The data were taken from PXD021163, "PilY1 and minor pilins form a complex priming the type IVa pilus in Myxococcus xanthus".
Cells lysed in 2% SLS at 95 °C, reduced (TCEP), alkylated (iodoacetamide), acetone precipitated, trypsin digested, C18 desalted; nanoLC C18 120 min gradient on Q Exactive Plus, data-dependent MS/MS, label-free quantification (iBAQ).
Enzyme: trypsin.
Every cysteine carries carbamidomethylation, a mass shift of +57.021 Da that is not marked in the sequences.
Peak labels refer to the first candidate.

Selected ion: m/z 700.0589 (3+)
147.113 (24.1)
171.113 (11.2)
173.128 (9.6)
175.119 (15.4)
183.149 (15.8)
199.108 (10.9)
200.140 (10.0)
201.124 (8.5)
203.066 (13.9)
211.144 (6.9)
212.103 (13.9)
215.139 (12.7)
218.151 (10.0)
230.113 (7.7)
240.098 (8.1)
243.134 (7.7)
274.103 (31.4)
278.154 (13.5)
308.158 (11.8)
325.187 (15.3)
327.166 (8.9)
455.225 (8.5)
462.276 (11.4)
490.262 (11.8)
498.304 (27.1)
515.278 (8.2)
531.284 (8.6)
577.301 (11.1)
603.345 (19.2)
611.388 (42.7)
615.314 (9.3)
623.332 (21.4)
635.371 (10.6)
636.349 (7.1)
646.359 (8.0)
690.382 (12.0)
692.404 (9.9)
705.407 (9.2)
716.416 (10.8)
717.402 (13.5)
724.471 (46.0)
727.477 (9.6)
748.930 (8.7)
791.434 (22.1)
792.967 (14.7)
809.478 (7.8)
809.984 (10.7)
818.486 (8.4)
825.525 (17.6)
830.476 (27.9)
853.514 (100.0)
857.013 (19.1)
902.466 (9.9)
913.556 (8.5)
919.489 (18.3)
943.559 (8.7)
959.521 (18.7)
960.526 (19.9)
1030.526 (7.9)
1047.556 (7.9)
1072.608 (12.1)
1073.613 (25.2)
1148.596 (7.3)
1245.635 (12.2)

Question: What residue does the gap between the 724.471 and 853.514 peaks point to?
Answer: Taking the difference yields 129.043, in agreement with glutamate (E), residue mass 129.043.

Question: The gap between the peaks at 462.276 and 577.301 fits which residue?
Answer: The two peaks differ by 115.025; this matches aspartate (D), residue mass 115.027.

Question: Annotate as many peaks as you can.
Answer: y1+ (147.113), y2+ (278.154), y4+ (462.276), y5+ (577.301), y6+ (690.382), y7+ (791.434), y8+ (919.489), y9+ (1047.556), y10+ (1148.596), y11++ (623.332), b4+ (498.304), b5+ (611.388), b6+ (724.471), b7+ (853.514), y8-NH3+ (902.466), y9-NH3+ (1030.526), y9-H2O++ (515.278), a7+ (825.525), internal PT-CO (171.113), internal PT (199.108), internal TQ-H2O (212.103), internal TL (215.139), internal TQ (230.113), internal LE (243.134), internal PTQ (327.166), internal PTQQ (455.225)

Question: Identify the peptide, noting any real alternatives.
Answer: {"RLLDILEPTQQTLDALMK": 0.99}
Likely interfering peptide: SDALKLRQIMLNLLSNAAK/3 at m/z 700.41, with b2+ (203.066), y2+ (218.151), b3+ (274.103), y5+ (490.262), y6+ (603.345), y8+ (830.476), y9+ (943.559)